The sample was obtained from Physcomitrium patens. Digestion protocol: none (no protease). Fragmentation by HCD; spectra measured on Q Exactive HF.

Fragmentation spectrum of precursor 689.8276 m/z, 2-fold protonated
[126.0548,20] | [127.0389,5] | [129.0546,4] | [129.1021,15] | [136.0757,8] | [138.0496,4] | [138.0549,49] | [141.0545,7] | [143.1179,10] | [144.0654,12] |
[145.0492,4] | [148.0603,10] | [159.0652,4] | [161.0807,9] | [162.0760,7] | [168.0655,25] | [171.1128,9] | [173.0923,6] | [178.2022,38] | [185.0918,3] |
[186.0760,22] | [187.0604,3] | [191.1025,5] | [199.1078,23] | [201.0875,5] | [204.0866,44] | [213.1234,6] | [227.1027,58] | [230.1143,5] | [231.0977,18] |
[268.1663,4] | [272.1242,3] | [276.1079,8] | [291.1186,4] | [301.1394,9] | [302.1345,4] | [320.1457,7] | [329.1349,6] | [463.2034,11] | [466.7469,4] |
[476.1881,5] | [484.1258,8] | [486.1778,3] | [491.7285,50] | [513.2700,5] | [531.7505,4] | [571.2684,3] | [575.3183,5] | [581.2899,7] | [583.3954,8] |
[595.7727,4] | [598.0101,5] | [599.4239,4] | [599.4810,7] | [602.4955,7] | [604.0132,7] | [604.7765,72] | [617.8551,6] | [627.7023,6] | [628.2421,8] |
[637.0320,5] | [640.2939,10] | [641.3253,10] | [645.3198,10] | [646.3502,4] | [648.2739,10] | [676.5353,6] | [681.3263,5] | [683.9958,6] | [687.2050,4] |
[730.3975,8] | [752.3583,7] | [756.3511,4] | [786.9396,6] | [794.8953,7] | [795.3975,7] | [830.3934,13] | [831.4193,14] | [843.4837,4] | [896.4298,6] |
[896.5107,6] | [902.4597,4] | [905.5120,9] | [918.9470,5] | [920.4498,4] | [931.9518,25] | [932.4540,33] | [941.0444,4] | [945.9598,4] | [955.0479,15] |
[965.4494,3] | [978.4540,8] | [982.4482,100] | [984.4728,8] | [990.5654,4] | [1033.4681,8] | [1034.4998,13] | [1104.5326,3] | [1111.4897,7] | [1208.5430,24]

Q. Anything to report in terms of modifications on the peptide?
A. No, nothing to report.

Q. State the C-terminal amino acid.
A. The residue is aspartate (D).

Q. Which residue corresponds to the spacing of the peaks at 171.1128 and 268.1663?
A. They sit 97.0535 apart, and that matches proline (P) (residue mass 97.0528).

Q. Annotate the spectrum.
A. 231.0977 (y(2)); 513.2700 (y(5)); 641.3253 (y(7)); 756.3511 (y(8)); 982.4482 (y(10)); 491.7285 (y(10)^2+); 1111.4897 (y(11)); 1208.5430 (y(12)); 604.7765 (y(12)^2+); 640.2939 (y(13)^2+); 171.1128 (b(2)); 268.1663 (b(3)); 595.7727 (y(12)-H2O^2+); 143.1179 (a(2))

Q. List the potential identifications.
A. VAPEPEDGAGPKPD (secure, 99%)